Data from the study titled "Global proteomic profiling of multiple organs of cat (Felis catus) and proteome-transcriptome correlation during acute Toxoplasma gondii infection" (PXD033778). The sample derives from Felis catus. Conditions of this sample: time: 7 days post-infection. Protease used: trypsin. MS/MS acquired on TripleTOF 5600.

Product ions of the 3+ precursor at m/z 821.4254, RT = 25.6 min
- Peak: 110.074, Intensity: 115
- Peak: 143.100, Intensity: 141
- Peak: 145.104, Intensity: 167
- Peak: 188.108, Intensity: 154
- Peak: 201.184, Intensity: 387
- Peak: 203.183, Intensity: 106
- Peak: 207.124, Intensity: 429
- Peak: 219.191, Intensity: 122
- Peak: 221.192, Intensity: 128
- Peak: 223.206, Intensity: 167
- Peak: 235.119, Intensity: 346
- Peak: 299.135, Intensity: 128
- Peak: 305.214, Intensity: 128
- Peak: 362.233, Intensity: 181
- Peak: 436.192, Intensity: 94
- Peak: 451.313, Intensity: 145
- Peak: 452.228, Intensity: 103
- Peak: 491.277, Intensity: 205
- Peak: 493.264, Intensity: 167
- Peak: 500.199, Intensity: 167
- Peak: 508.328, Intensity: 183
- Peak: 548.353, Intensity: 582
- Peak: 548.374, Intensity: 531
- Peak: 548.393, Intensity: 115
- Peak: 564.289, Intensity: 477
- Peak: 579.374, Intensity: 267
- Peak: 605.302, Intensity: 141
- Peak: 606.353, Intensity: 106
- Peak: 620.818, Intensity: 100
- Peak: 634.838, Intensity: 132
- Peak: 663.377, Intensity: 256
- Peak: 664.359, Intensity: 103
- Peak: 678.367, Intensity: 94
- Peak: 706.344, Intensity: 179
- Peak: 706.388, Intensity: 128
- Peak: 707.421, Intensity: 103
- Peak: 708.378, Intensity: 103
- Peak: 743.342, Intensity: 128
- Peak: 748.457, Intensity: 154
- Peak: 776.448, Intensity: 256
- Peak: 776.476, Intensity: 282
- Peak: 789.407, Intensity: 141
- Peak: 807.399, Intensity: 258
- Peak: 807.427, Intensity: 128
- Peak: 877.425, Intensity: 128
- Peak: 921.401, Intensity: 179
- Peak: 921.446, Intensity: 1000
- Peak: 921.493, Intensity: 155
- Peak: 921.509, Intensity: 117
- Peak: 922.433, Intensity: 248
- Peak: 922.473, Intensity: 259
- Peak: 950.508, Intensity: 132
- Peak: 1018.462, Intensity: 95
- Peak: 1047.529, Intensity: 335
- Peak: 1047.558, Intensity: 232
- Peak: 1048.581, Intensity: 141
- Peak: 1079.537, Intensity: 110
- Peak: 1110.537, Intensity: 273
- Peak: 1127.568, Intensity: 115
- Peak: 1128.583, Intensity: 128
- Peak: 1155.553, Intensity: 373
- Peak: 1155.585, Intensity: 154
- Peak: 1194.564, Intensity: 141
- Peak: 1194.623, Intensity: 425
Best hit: [iTRAQ8plex]-GEGGTTNPHIFPEGSEPK[iTRAQ8plex]
P(correct): 0.99
Chemical formula: C94[13C]14H168N28[15N]2O35
Theoretical neutral mass: 2461.2699 Da
Precursor mass error: -6.3 ppm
Intensity explained: 30%
Bonds covered: 10 of 17
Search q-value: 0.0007
Source protein: Ubiquitin thioesterase (OTUB1, A0ABI8AJF0)
Protein's organism: Felis catus
Neutral mass: 2461.254 Da
Residues the ladder does not order: G3-T6, P8-H9, E13-E16
Peak annotations: y1 451.313 | y2 548.374 | y6 950.508 | y7 1047.558 | y8 1194.623 | b1 362.233 | b2 491.277 | b6 807.427 | b7 921.446 | b9 1155.585 | b10²⁺ 634.838 | b11²⁺ 708.378 | b6-H2O 789.407 | a9 1127.568 | internal PEGSE 500.199 | imm(H) 110.074 | intact tag 305.214